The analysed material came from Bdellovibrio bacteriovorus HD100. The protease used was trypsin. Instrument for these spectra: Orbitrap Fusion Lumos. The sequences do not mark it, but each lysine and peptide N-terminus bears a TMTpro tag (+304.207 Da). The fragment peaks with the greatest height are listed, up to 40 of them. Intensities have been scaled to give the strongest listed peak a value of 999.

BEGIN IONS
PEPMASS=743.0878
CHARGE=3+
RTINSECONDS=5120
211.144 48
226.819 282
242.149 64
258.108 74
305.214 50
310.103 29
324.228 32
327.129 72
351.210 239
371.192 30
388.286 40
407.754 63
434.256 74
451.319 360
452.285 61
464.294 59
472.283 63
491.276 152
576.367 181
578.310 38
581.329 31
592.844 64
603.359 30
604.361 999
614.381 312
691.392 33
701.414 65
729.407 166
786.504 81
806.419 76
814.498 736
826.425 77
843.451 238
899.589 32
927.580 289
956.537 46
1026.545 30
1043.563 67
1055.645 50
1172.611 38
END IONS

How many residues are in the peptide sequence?
The peptide is 14 residues long.

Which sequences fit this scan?
EGLPLLQESLNDYK 0.99

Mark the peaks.
b_3	604.36
b_5	814.50
y_1	451.32
y_2	614.38
b_6	927.58
y_4	843.45
a_3	576.37
y_3	729.41
b_2	491.28
a_5	786.50
y_4-NH3	826.43
b_1	434.26
int. QE	258.11
y_6	1043.56
b_4	701.41
int. LQ	242.15
int. PLLQ	452.29
b_7	1055.65
intact tag	305.21
int. LP	211.14
y_5	956.54
y_7	1172.61
a_6	899.59
int. LPL	324.23
int. PLLQE	581.33
y_6-NH3	1026.55
int. LQE	371.19

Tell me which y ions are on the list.
y1, y2, y3, y4, y5, y6 and y7.

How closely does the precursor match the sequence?
Error +1.0 ppm vs. calculated m/z 743.0870.

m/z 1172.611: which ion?
The annotation at m/z 1172.611 is y_7, which stands for the last 7 residues (ESLNDYK), charge 1+.